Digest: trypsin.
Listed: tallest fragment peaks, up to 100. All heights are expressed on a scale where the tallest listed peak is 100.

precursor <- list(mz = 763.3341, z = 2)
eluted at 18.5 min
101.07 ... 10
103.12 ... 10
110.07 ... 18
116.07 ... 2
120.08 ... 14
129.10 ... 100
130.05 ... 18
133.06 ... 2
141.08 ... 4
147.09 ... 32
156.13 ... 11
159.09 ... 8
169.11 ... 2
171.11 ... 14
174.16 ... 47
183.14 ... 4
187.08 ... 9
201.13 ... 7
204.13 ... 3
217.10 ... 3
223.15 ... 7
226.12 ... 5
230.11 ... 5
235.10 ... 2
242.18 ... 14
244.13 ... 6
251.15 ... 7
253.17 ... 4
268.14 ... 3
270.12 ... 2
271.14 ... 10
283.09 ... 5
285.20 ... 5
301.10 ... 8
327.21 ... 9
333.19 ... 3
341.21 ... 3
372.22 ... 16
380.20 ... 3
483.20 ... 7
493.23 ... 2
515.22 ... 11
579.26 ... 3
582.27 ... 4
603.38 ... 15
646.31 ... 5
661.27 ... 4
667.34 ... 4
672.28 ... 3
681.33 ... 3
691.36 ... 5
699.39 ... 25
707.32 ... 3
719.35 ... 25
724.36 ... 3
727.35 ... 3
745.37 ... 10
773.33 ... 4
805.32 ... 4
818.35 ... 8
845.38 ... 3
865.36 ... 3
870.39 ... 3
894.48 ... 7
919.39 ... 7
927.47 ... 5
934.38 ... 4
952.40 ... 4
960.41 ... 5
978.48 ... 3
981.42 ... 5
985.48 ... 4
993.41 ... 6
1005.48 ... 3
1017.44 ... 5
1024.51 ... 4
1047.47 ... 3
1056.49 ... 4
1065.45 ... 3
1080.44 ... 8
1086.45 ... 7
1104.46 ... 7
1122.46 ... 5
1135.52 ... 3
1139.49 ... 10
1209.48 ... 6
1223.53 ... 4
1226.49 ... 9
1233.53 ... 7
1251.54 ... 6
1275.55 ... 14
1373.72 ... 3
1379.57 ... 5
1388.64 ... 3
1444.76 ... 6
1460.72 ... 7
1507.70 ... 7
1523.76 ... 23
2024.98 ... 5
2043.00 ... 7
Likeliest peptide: ADLSGYTHDGSFQQ
Estimated probability: 99%
Calculated mass: 1524.6481 Da | Share of listed intensity explained: 17% | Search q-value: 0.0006 | Measured neutral mass: 1524.654 Da | Specificity: one end was not made by the enzyme | Residues whose order the peaks leave open: A1-L3, G5-Y6
Ions assigned:
- y7, 818.35
- y8, 919.39
- y10, 1139.49
- y11, 1226.49
- b8, 845.38
- b9, 960.41
- b10, 1017.44
- b11, 1104.46
- b12, 1251.54
- b13, 1379.57
- y1-NH3, 130.05
- y10-NH3, 1122.46
- y11-NH3, 1209.48
- b11-H2O, 1086.45
- b12-H2O, 1233.53
- a12, 1223.53
- imm H, 110.07
- imm F, 120.08